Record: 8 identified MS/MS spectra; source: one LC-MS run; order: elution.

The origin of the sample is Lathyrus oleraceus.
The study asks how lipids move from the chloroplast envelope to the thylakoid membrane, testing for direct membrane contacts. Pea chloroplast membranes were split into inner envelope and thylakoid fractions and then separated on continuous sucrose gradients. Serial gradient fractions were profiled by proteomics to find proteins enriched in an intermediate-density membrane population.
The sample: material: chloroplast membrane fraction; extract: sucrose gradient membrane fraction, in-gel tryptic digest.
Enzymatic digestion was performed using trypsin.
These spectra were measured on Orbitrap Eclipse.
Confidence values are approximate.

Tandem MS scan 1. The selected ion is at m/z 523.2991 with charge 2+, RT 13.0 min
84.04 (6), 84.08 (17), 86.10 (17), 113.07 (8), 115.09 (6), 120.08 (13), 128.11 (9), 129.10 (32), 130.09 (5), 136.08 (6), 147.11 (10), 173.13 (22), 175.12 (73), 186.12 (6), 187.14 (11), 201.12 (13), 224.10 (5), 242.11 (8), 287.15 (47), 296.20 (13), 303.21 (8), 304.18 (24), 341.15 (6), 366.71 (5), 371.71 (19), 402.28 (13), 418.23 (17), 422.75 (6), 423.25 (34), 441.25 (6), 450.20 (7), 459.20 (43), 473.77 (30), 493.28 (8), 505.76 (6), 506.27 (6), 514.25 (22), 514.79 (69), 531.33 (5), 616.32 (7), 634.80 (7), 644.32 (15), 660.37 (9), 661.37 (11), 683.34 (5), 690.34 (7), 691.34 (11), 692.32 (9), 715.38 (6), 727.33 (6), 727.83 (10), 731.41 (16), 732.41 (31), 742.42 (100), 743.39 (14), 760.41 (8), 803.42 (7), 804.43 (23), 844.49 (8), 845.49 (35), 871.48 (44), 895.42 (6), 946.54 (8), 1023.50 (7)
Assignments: Imm-E-H2O at 84.04, Imm-K-NH3 at 84.08, Imm-F at 120.08, y1 at 175.12, b2-NH3 at 287.15, y2 at 303.21, b2 at 304.18, PNE internal at 341.15, y6++ at 371.71, y3 at 402.28, y7-NH3++ at 441.25, prec-NH3++ at 514.79, y4 at 531.33, a5 at 616.32, b5 at 644.32, y6 at 742.42, b6 at 743.39, b7 at 871.48
Ranked matches:
#1 FRPNEVKR	confident, 99%
Modifications: none

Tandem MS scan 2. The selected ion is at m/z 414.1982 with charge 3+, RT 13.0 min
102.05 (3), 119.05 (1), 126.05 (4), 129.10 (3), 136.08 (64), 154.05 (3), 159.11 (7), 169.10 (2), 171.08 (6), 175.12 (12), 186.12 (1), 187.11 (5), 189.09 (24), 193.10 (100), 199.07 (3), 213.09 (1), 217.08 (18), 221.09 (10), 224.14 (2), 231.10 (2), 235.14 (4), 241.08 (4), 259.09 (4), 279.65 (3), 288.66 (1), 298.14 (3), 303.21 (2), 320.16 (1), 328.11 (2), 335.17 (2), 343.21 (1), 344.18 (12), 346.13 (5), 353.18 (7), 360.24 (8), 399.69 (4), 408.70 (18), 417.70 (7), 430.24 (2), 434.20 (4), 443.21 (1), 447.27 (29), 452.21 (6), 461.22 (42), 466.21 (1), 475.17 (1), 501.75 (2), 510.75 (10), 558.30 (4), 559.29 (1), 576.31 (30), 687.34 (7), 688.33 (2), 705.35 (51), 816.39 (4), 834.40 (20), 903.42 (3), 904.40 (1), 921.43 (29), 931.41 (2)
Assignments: Imm-E at 102.05, Imm-Y at 136.08, VS-CO internal at 159.11, VS-H2O internal at 169.10, y1 at 175.12, GK internal at 186.12, VS internal at 187.11, SE-CO internal at 189.09, a2 at 193.10, SE-H2O internal at 199.07, SE internal at 217.08, b2 at 221.09, y4++ at 224.14, EE-CO internal at 231.10, EE-H2O internal at 241.08, EE internal at 259.09, y5-H2O++ at 279.65, y5++ at 288.66, y2 at 303.21, b3 at 320.16, SEE-H2O internal at 328.11, y3-NH3 at 343.21, y6-H2O++ at 344.18, SEE internal at 346.13, y6++ at 353.18, y3 at 360.24, y7-H2O++ at 408.70, y7++ at 417.70, y4-NH3 at 430.24, y4 at 447.27, y8-H2O++ at 452.21, y8++ at 461.22, SEEE internal at 475.17, y9-H2O++ at 501.75, y9++ at 510.75, y5-H2O at 558.30, y5-NH3 at 559.29, y5 at 576.31, y6-H2O at 687.34, y6-NH3 at 688.33, y6 at 705.35, y7-H2O at 816.39, y7 at 834.40, y8-H2O at 903.42, y8-NH3 at 904.40, y8 at 921.43
Ranked matches:
#1 GYVSEEESGKR	confident, 99%
Modifications: none

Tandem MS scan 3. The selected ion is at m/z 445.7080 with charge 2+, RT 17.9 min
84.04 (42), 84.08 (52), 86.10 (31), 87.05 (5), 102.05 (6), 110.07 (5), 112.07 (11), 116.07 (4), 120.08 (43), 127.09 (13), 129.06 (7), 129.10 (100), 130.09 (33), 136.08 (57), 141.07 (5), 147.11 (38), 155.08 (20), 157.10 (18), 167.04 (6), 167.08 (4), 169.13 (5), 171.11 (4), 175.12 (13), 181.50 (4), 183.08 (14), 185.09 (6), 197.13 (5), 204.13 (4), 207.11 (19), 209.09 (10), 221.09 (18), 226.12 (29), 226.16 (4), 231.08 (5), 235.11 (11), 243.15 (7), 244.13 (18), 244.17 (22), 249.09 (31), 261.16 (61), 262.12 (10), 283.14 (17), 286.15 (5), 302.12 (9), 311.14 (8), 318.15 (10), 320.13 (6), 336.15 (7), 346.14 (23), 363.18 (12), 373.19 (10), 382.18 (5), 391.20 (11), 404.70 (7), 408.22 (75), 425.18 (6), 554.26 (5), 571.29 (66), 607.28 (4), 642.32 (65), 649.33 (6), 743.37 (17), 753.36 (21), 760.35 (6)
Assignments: Imm-K-NH3 at 84.08, Imm-N at 87.05, Imm-F at 120.08, y1-H2O at 129.10, y1-NH3 at 130.09, Imm-Y at 136.08, y1 at 147.11, b2-CH4SO at 185.09, AY-CO internal at 207.11, a2 at 221.09, b2-H2O at 231.08, AY internal at 235.11, y2-H2O at 243.15, y2-NH3 at 244.13, b2 at 249.09, y2 at 261.16, FN internal at 262.12, YF-CO internal at 283.14, y4++ at 286.15, b3-H2O at 302.12, YF internal at 311.14, TAY-H2O internal at 318.15, b3 at 320.13, TAY internal at 336.15, y6-H2O++ at 363.18, y3-NH3 at 391.20, y3 at 408.22, YFN internal at 425.18, y4-NH3 at 554.26, y4 at 571.29, y5 at 642.32, y6 at 743.37
Ranked matches:
#1 M(ox)TAYFNK	confident, 99%
Modifications: oxidation on M1

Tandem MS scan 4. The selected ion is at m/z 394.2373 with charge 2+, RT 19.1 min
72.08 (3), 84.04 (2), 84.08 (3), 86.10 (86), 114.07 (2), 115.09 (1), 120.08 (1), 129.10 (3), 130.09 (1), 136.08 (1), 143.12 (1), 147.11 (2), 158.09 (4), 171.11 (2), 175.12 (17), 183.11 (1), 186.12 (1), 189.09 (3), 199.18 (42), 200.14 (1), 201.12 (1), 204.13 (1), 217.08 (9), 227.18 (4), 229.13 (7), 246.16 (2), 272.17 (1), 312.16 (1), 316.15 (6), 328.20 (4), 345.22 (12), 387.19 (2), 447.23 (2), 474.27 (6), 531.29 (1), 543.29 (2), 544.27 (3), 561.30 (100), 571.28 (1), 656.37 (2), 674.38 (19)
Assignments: Imm-V at 72.08, Imm-E-H2O at 84.04, Imm-L/I at 86.10, VA-CO internal at 143.12, y1-NH3 at 158.09, VA internal at 171.11, y1 at 175.12, IS-H2O internal at 183.11, SE-CO internal at 189.09, a2 at 199.18, IS internal at 201.12, SE internal at 217.08, b2 at 227.18, y2-NH3 at 229.13, y2 at 246.16, SEV internal at 316.15, y3-NH3 at 328.20, y3 at 345.22, SEVA internal at 387.19, y4 at 474.27, y5-H2O at 543.29, y5-NH3 at 544.27, y5 at 561.30, y6-H2O at 656.37, y6 at 674.38
Ranked matches:
#1 IISEVAR	fairly confident, 90%
Modifications: none

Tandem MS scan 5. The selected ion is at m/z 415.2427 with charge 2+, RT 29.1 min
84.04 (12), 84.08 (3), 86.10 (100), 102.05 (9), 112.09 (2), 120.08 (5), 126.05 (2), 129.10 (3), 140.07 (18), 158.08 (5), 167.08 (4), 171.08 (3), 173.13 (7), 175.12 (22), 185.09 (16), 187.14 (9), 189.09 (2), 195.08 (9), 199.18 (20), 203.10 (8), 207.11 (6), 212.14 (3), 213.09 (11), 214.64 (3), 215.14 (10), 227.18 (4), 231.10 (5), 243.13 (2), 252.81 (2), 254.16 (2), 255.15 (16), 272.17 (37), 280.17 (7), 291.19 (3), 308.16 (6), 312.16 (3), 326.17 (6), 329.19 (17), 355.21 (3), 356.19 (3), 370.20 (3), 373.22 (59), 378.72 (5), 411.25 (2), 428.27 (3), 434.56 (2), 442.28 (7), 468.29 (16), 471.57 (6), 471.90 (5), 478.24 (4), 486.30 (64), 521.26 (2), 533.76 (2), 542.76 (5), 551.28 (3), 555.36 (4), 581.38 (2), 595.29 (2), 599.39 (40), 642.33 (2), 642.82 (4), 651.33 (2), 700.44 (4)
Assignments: Imm-E-H2O at 84.04, Imm-L/I at 86.10, a1 at 102.05, Imm-R-NH3 at 112.09, y1 at 175.12, TL-CO internal at 187.14, LL-CO internal at 199.18, a2 at 203.10, b2-H2O at 213.09, TL internal at 215.14, LL internal at 227.18, b2 at 231.10, y2-H2O at 254.16, y2-NH3 at 255.15, y2 at 272.17, y5-H2O++ at 291.19, b3-H2O at 326.17, y3-H2O at 355.21, y3-NH3 at 356.19, y3 at 373.22, y4-H2O at 468.29, y4 at 486.30, y5-H2O at 581.38, y5 at 599.39, y6 at 700.44
Ranked matches:
#1 ETLLTPR	confident, 99%
Modifications: none

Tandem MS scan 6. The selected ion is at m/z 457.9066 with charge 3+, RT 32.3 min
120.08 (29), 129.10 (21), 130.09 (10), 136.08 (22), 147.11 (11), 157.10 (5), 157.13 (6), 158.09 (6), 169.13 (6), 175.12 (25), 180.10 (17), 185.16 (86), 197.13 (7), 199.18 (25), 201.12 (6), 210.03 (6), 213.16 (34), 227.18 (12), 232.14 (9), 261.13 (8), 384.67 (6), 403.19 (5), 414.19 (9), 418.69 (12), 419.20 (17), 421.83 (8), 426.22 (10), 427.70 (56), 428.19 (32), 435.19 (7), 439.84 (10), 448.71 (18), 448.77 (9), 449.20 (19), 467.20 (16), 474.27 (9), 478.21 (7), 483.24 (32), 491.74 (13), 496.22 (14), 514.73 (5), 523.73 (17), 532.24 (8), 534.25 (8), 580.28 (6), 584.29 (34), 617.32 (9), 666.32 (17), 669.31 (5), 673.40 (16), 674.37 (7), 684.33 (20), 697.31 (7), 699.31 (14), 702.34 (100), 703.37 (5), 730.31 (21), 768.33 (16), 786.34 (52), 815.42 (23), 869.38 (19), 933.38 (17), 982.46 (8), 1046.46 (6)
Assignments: y1-NH3 at 158.09, y1 at 175.12, a2 at 185.16, b2 at 213.16, y8-H2O++ at 384.67, y4 at 426.22, y9-CH4SO++ at 435.19, y9++ at 467.20, y5 at 483.24, y10-CH4SO++ at 491.74, y10-H2O++ at 514.73, y10++ at 523.73, y11++ at 580.28, y6 at 584.29, b6 at 673.40, y7 at 699.31, y8-H2O at 768.33, y8 at 786.34, y9-CH4SO at 869.38, y9 at 933.38, y10-CH4SO at 982.46, y10 at 1046.46
Ranked matches:
#1 VLILM(ox)SDTGGGHR	confident, 99%
Modifications: oxidation on M5

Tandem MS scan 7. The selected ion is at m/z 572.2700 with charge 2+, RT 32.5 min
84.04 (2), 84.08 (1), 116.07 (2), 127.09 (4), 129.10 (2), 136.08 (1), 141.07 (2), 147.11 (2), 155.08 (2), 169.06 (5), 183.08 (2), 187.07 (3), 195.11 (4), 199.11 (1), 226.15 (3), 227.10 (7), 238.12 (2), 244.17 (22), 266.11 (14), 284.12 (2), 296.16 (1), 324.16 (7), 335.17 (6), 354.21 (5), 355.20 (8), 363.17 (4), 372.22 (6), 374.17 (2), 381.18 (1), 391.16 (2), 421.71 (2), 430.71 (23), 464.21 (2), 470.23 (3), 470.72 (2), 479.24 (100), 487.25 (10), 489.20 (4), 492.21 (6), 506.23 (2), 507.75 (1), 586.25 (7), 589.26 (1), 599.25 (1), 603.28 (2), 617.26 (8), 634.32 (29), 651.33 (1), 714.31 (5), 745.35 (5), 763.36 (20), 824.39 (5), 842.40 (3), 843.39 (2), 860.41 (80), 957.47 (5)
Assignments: Imm-E-H2O at 84.04, Imm-K-NH3 at 84.08, GP-CO internal at 127.09, y1-H2O at 129.10, y1 at 147.11, GP internal at 155.08, b2-H2O at 169.06, b2 at 187.07, PP internal at 195.11, PE-CO internal at 199.11, y2-H2O at 226.15, PE internal at 227.10, y2 at 244.17, b3-H2O at 266.11, b3 at 284.12, PPE internal at 324.16, y3-H2O at 354.21, y3-NH3 at 355.20, b4-H2O at 363.17, y3 at 372.22, PEF internal at 374.17, b4 at 381.18, FDQ internal at 391.16, y7-H2O++ at 421.71, y7++ at 430.71, y4-NH3 at 470.23, y8-NH3++ at 470.72, y8++ at 479.24, y4 at 487.25, PEFD internal at 489.20, b5-H2O at 492.21, y9++ at 507.75, PPEFD internal at 586.25, PEFDQ internal at 617.26, y5 at 634.32, PPEFDQ internal at 714.31, y6-H2O at 745.35, y6 at 763.36, y7-H2O at 842.40, y7-NH3 at 843.39, y7 at 860.41, y8 at 957.47
Ranked matches:
#1 EGPPEFDQPK	confident, 99%
Modifications: none

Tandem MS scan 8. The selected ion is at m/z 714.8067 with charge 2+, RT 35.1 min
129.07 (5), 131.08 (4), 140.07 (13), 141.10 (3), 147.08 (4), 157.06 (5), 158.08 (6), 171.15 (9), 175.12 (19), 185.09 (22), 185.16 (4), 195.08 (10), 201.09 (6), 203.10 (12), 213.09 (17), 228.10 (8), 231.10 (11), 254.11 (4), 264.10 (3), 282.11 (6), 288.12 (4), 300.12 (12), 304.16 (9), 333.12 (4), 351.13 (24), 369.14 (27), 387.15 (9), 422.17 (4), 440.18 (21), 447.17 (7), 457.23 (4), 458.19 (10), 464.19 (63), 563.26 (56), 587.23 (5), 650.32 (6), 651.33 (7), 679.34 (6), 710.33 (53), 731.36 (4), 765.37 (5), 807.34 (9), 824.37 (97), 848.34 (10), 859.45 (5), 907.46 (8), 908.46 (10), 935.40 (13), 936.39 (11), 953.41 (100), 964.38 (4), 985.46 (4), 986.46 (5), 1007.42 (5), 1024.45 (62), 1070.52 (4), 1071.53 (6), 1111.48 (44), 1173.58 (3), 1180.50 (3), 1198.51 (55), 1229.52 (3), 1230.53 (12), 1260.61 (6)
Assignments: y1 at 175.12, AE internal at 201.09, a2 at 203.10, b2-H2O at 213.09, b2 at 231.10, SAE internal at 288.12, b3-H2O at 300.12, y2 at 304.16, b4-H2O at 387.15, y3-NH3 at 447.17, b5-H2O at 458.19, y3 at 464.19, y4 at 563.26, b6-H2O at 587.23, y5 at 710.33, y6-NH3 at 807.34, y6 at 824.37, b8-H2O at 848.34, y7-H2O at 935.40, y7-NH3 at 936.39, y7 at 953.41, y8-NH3 at 1007.42, y8 at 1024.45, y9 at 1111.48, y10-H2O at 1180.50, y10 at 1198.51
Ranked matches:
#1 ETSSAENFVC(cam)ER	confident, 99%
Modifications: carbamidomethylation on C10